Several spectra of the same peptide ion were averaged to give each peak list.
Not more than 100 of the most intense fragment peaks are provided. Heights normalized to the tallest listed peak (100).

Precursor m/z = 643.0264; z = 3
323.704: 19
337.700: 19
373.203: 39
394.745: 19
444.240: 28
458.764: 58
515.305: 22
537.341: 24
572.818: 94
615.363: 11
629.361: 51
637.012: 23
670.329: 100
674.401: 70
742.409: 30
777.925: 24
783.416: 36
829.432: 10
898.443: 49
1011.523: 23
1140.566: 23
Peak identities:
y3 373.203
y4 444.240
y6 670.329
y7 783.416
y8 898.443
y9 1011.523
y10 1140.566
y15(2+) 829.432
b5 537.341
b6 674.401
b6(2+) 337.700
b8(2+) 458.764
b9(2+) 515.305
b10(2+) 572.818
b11(2+) 629.361
b13(2+) 742.409
b14(2+) 777.925
precursor-18(3+) 637.012
What it could be:
  LRPLGHLELDLPEAPEK: very high
Theoretical neutral mass: 1926.0575 Da; Bonds covered: 10 of 16; Residues whose order the peaks leave open: L1-R2, P3-G5, P12-E13, P15-K17

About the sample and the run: The sample under study is from Zea mays. Fragmentation was carried out by CID.